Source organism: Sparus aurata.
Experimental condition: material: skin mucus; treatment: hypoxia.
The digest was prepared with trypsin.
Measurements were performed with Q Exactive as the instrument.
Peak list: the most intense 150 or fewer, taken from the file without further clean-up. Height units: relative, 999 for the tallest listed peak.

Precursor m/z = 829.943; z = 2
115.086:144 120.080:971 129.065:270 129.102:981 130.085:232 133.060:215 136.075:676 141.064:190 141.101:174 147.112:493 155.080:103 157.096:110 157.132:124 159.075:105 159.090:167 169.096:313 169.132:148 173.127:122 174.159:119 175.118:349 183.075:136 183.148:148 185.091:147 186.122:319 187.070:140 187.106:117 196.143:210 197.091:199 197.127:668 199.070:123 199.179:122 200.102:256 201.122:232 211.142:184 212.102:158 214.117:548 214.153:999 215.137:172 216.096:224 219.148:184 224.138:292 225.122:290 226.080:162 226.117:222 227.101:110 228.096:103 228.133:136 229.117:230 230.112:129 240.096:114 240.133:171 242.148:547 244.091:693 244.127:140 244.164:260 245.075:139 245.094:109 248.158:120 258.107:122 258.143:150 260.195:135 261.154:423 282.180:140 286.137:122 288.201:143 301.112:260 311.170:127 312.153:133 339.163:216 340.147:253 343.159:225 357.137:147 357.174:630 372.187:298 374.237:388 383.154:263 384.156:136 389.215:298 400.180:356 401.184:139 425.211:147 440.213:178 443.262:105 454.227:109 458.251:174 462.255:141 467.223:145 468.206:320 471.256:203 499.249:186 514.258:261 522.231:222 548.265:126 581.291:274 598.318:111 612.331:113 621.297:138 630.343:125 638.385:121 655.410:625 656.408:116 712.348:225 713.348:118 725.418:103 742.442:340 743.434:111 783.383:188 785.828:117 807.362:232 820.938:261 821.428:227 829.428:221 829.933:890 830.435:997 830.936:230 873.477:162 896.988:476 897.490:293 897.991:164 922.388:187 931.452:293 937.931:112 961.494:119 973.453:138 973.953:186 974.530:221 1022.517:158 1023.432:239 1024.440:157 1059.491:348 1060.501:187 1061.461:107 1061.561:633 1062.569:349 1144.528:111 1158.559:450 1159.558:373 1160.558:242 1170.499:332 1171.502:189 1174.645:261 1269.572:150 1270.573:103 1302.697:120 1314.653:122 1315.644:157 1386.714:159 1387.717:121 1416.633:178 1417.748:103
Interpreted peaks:
147.112  y1 +K
261.154  y2 +N
374.237  y3 +L
655.410  y6 +PAL
742.442  y7 +S
873.477  y8 +M
974.530  y9 +T
1061.561  y10 +S
1174.645  y11 +L
1302.697  y12 +Q
242.148  b2 +QL
357.174  b3 +D
598.318  b5 +QL
129.102  y1-H2O
130.085  y1-NH3
244.127  y2-NH3
638.385  y6-NH3
725.418  y7-NH3
224.138  b2-H2O
225.122  b2-NH3
339.163  b3-H2O
340.147  b3-NH3
467.223  b4-H2O
468.206  b4-NH3
581.291  b5-NH3
214.153  a2
820.938  prec-H2O++
821.428  prec-NH3++
829.933  prec++
282.180  internal PAL
656.408  y6 iso1
830.435  prec++ iso1
830.936  prec++ iso2
1062.569  y10 iso1
Match: QLDQLSTMSPALLNK
How sure: 0.99
Modifications: none
Chemical formula: C71H123N19O24S
Calculated monoisotopic mass: 1657.8709 Da
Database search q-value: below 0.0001
Protein match: SCY1 like pseudokinase 2 (SCYL2, A0A671VR99)
Location: 283-297
Taxon: Sparus aurata
Likely also present: QLFVFTDGEVC(cam)NTK (2+), giving y2 248.158, b3 389.215, y4 522.231, y5 621.297, y7 807.362, y8 922.388, y9 1023.432, y10 1170.499, y11 1269.572, y12 1416.633